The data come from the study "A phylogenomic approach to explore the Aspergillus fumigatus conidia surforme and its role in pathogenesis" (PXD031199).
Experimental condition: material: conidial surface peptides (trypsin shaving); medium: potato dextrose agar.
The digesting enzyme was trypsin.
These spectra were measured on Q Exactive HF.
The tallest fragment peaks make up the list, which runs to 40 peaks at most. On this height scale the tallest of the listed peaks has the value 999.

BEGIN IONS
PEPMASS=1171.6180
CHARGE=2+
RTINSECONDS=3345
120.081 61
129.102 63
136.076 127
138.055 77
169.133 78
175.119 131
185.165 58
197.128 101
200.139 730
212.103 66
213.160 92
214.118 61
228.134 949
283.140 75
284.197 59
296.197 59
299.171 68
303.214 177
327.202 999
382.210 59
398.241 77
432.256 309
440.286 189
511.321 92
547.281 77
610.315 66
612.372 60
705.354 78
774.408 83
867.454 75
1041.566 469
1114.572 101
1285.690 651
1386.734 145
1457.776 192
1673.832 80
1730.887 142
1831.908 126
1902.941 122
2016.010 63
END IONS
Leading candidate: NIVIATGSEATPFPGLNIDEKR (99%)
PTMs: none
Calculated monoisotopic mass: 2341.2278 Da
Mass error: -2.7 ppm
Matched intensity: 87%
Cleavages seen: 15 of 21
From protein: Dihydrolipoyl dehydrogenase (AFUA_2G02100, Q4WIE8)
Precursor neutral mass: 2341.221 Da
Order not shown by the fragments: N1-I2, S8-E9, P12-F13, P14-L16, N17-I18
Identified fragments: 120.081 (Imm-F), 175.119 (y1), 185.165 (int(IV-CO)), 200.139 (a2), 213.160 (int(IV)), 228.134 (b2), 284.197 (int(VIA)), 303.214 (y2), 327.202 (b3), 382.210 (int(PGLN)), 398.241 (int(GLNI)), 432.256 (y3), 440.286 (b4), 511.321 (b5), 547.281 (y4), 610.315 (int(PGLNID)), 612.372 (b6), 774.408 (y6), 867.454 (b9-H2O), 1041.566 (y9), 1285.690 (y11), 1386.734 (y12), 1457.776 (y13), 1673.832 (y15), 1730.887 (y16), 1831.908 (y17), 1902.941 (y18), 2016.010 (y19)